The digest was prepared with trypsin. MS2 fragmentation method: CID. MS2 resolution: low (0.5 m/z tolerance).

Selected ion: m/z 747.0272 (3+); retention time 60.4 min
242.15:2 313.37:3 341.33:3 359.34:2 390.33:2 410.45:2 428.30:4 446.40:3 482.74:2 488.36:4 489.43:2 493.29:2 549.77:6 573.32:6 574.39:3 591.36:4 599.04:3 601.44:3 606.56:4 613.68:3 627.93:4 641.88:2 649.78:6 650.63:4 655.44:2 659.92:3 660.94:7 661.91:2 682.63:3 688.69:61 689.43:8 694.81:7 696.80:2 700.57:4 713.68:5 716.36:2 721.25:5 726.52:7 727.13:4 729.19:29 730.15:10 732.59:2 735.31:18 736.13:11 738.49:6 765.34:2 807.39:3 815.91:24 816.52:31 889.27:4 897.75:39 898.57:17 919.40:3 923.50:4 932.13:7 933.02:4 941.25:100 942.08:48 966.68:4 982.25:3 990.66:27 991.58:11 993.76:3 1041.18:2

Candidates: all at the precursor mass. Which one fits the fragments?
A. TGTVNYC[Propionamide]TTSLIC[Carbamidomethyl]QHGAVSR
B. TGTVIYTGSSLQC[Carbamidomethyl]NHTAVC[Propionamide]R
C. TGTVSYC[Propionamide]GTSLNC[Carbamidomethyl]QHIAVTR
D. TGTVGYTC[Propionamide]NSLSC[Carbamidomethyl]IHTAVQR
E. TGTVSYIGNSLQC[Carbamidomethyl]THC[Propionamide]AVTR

C fits best. The b and y ions that match come to 6 for A, 5 for B, 15 for C, 6 for D and 10 for E.

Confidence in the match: fairly high
Assignments: 242.15 [b(3)-H2O]; 591.36 [b(6)-H2O]; 606.56 [y(10)(2+)]; 700.57 [y(12)(2+)]; 729.19 [y(13)(2+)]; 765.34 [b(7)-H2O]; 815.91 [y(14)(2+)]; 897.75 [y(15)(2+) or b(16)(2+)]; 941.25 [y(16)(2+) or b(9)]; 990.66 [y(17)(2+)]; 1041.18 [y(18)(2+)]